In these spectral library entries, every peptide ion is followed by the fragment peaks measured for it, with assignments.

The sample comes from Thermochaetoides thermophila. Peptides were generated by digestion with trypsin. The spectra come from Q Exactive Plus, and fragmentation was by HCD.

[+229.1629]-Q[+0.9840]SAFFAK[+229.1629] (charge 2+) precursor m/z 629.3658
1103.604; 100 / 230.169; 82 (intact tag) / 1102.605; 60 / 376.275; 56 (y1) / 248.180; 55 / 608.385; 48
608.047; 42 / 1101.600; 39 / 1100.596; 36 / 473.327; 34 / 110.071; 32 / 504.332; 27
173.471; 26 / 120.080; 25 (F immonium) / 433.296; 24 / 899.519; 20 (y6) / 400.791; 20 / 473.282; 19
175.118; 19 / 896.467; 17 / 675.429; 17 / 173.462; 17 / 817.423; 16 / 911.532; 15
1028.561; 15 / 664.347; 14 (b4) / 359.212; 14 (b1) / 594.379; 14 (y3) / 620.360; 14 (precursor-H2O 2+) / 754.324; 13
1099.605; 13 / 816.418; 13 / 608.717; 13 / 811.418; 12 (b5) / 447.310; 12 (y2) / 603.401; 11
746.441; 11 / 365.258; 11 / 760.380; 10 / 393.231; 10 / 517.279; 10 (b3) / 741.445; 10 (y4)
835.009; 10 / 946.988; 10 / 488.304; 10 / 442.321; 9 / 456.306; 9 / 890.438; 9
414.787; 9 / 343.253; 9 / 590.325; 9 / 706.358; 9 / 865.493; 9 / 173.149; 9
882.455; 9 (b6) / 136.075; 9 / 706.694; 9 / 833.001; 8 / 607.327; 8 / 782.360; 8
331.217; 8 (a1) / 653.382; 8 / 489.358; 7 / 621.342; 7
Confidence: 0.99

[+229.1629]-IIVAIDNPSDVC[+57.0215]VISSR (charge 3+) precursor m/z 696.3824
626.442; 100 (b4) / 854.553; 64 (b6) / 721.364; 55 (y6) / 555.405; 51 (b3) / 1119.543; 43 (y10) / 1022.491; 42 (y9)
968.596; 42 (b7) / 935.459; 41 (y8) / 820.433; 34 (y7) / 739.527; 28 (b5) / 462.266; 24 (y4) / 456.337; 24 (b2)
349.182; 22 (y3) / 561.333; 17 (y5) / 343.253; 15 (b1) / 300.118; 14 (int PSD) / 560.275; 14 (y10 2+) / 282.108; 10 (int PSD-H2O)
173.463; 10 / 616.837; 8 / 1101.529; 7 (y10-H2O) / 951.572; 7 (b7-NH3) / 940.601; 6 (a7) / 871.578; 6
173.472; 6 / 1032.474; 6 / 987.032; 6 / 230.170; 6 (intact tag) / 568.330; 6 / 265.081; 5
1004.481; 5 (y9-H2O) / 229.118; 5 (int ID) / 1348.606; 5 (y12) / 175.118; 5 (y1) / 185.092; 5 (int PS) / 313.725; 5
741.388; 5 / 262.150; 4 (y2) / 626.346; 4 / 230.076; 4 (int DN) / 157.096; 4 (int PS-CO) / 260.105; 4 (int VC[+57.0215])
371.191; 4 / 1233.583; 4 (y11) / 809.417; 4 / 923.575; 4 / 625.437; 4 / 1359.583; 4
527.410; 4 (a3) / 625.844; 4 / 315.257; 4 (a1) / 847.494; 4 / 1267.701; 4 (b10) / 740.888; 4
399.186; 4 (int PSDV) / 1188.565; 3 / 657.449; 3 / 110.070; 3 / 756.551; 3 / 830.415; 3
734.408; 3 / 232.110; 3 (int VC[+57.0215]-CO) / 853.562; 3 / 846.489; 3
Confidence: 0.99

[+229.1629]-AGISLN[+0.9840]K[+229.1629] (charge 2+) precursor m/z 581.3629
1004.597; 100 / 376.274; 91 (y1) / 230.169; 87 (intact tag) / 1007.605; 84 / 1006.609; 83 / 786.454; 77 (b6)
1003.600; 42 / 691.416; 38 (y4) / 491.302; 31 (y2) / 586.339; 29 / 932.560; 29 / 471.312; 28 (b3)
173.471; 23 / 861.521; 22 (y6) / 343.253; 22 / 671.428; 21 (b5) / 819.474; 20 / 749.438; 19
576.390; 18 / 558.344; 18 (b4) / 315.258; 16 / 301.206; 16 (b1) / 173.462; 15 / 358.227; 15 (b2)
572.359; 14 (precursor-H2O 2+) / 818.501; 14 / 604.386; 12 (y3) / 989.583; 12 / 705.415; 12 / 793.433; 11
443.317; 10 (a3) / 689.439; 10 / 173.149; 9 / 463.308; 8 / 986.578; 8 / 273.212; 8 (a1)
804.473; 8 / 1002.614; 7 / 806.457; 6 / 704.412; 6 / 456.335; 6 / 248.180; 6
518.348; 6 / 311.135; 5 / 523.342; 5 / 652.385; 5 / 931.587; 5 / 176.159; 4
709.408; 4 / 397.550; 4 / 412.182; 4 / 227.103; 4 / 447.310; 4 / 474.275; 4 (y2-NH3)
403.734; 4 / 376.246; 4 / 714.466; 4 / 642.400; 3 / 653.416; 3 (b5-H2O) / 677.376; 3
433.293; 3 / 802.452; 3 / 136.076; 3 / 626.349; 3
Confidence: 0.99